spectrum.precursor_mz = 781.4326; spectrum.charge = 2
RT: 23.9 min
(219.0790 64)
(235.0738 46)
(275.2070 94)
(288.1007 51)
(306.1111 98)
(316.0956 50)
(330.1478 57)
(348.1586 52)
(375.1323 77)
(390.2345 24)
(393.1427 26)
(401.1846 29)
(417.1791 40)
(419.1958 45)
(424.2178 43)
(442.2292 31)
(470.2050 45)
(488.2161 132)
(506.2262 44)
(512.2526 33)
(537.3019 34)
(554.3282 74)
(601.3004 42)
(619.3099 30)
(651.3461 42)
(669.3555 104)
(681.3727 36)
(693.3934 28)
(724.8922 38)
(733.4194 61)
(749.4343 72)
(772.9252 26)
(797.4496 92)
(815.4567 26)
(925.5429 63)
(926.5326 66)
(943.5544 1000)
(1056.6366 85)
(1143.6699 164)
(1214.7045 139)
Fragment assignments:
| m/z | ion |
|---|---|
| 275.2070 | y2 |
| 390.2345 | y3 |
| 733.4194 | y6 |
| 943.5544 | y8 |
| 1056.6366 | y9 |
| 1143.6699 | y10 |
| 1214.7045 | y11 |
| 681.3727 | y12++ |
| 724.8922 | y13++ |
| 348.1586 | b3 |
| 419.1958 | b4 |
| 506.2262 | b5 |
| 619.3099 | b6 |
| 925.5429 | y8-H2O |
| 926.5326 | y8-NH3 |
| 330.1478 | b3-H2O |
| 401.1846 | b4-H2O |
| 442.2292 | b5-CH4SO |
| 488.2161 | b5-H2O |
| 601.3004 | b6-H2O |
| 749.4343 | parent-CH4SO++ |
| 772.9252 | parent-NH3++ |
| 219.0790 | internal M(ox)A |
| 235.0738 | internal SM(ox) |
| 288.1007 | internal SM(ox)A-H2O |
| 306.1111 | internal SM(ox)A |
| 393.1427 | internal SM(ox)AS |
| 554.3282 | internal PLTNK |
| 669.3555 | internal PLTNKD |
Proposed sequence: ISM(ox)ASIPLTNKDKK (0.99)
PTMs: oxidation on M3
Calculated mass: 1560.8545 Da
Precursor error: -2.5 ppm
Intensity explained: 85%
Protein: NADH dehydrogenase subunit G (nuoG, A5FKK1)
Position in protein: 329-342
Order not shown by the fragments: P7-L8, T9-K11

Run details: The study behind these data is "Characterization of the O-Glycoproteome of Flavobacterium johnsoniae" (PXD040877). Source species: Flavobacterium johnsoniae UW101. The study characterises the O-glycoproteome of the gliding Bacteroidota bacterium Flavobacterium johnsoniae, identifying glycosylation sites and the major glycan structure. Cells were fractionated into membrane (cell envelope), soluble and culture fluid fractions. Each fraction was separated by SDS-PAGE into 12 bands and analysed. Recorded for this sample: strain: UW101; extract: SDS-PAGE gel bands, trypsin digest. Proteolysis was carried out with trypsin. These spectra were measured on Orbitrap Fusion Lumos.